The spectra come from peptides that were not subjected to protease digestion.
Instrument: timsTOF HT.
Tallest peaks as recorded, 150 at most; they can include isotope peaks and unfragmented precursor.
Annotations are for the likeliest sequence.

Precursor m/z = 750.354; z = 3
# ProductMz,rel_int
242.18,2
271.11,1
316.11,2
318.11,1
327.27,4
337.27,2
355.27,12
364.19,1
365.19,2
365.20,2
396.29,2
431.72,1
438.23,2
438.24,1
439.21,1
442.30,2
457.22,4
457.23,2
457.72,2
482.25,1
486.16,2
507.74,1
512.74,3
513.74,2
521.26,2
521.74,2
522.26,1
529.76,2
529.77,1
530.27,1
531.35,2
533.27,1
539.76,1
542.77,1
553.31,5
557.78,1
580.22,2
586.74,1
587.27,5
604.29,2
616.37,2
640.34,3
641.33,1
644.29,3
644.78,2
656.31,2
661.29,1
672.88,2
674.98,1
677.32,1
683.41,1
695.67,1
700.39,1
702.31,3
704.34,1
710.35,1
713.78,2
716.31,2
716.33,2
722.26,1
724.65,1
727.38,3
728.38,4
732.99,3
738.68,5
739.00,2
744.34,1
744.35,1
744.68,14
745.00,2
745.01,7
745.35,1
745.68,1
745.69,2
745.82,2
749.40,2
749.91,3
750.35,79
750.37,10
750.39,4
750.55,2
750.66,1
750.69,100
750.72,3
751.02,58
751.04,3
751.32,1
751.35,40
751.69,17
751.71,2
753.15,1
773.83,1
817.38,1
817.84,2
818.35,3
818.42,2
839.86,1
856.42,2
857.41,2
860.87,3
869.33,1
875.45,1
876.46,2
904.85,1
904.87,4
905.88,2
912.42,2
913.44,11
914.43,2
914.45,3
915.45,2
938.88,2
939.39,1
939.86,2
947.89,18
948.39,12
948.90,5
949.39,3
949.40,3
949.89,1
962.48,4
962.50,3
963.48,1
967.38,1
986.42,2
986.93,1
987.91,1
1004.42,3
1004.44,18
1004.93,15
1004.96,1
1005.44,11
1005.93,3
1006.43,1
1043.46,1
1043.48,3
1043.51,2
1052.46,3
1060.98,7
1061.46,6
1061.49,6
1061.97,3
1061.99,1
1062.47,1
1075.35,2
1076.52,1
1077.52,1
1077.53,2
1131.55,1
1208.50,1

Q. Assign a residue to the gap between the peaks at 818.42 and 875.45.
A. The interval measures 57.03 and matches glycine (G), residue mass 57.02.

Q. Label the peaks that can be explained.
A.
316.11	internal EGE
318.11	internal MEG
327.27	a3+
337.27	b3-H2O+
355.27	b3+
364.19	y6++
438.23	b9++
442.30	b4+
457.22	y8++
457.72	y8++ isotope
512.74	y9-H2O++
521.74	y9++
529.76	b11-H2O++
553.31	y4+
587.27	y10++
604.29	b12++
616.37	b6+
640.34	y5+
644.29	y11++
644.78	y11++ isotope
710.35	y6-NH3+
716.31	y13++
727.38	y6+
744.35	precursor-H2O+++
744.68	precursor-NH3+++
745.01	precursor-NH3+++ isotope
745.35	precursor-NH3+++ 2nd isotope
745.68	precursor-NH3+++ 3rd isotope
745.69	precursor-NH3+++ 3rd isotope
750.35	precursor+++
773.83	y14++
818.42	b8+
839.86	b17-H2O++
856.42	y7+
860.87	y16++
875.45	b9+
913.44	y8+
914.45	y8+ isotope
915.45	y8+ 2nd isotope
938.88	y18-H2O++
939.39	y18-H2O++ isotope
947.89	y18++
948.39	y18++ isotope
948.90	y18++ 2nd isotope
949.40	y18++ 3rd isotope
962.48	b10+
963.48	b10+ isotope
1004.44	y19++
1004.93	y19++ isotope
1005.44	y19++ 2nd isotope
1005.93	y19++ 3rd isotope
1052.46	y20-NH3++
1060.98	y20++
1061.49	y20++ isotope
1061.99	y20++ 2nd isotope
1076.52	b11+
1077.52	b11+ isotope

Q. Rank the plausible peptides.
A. KIISSSSDGSNMEGESSYSKR
Est. probability: 0.99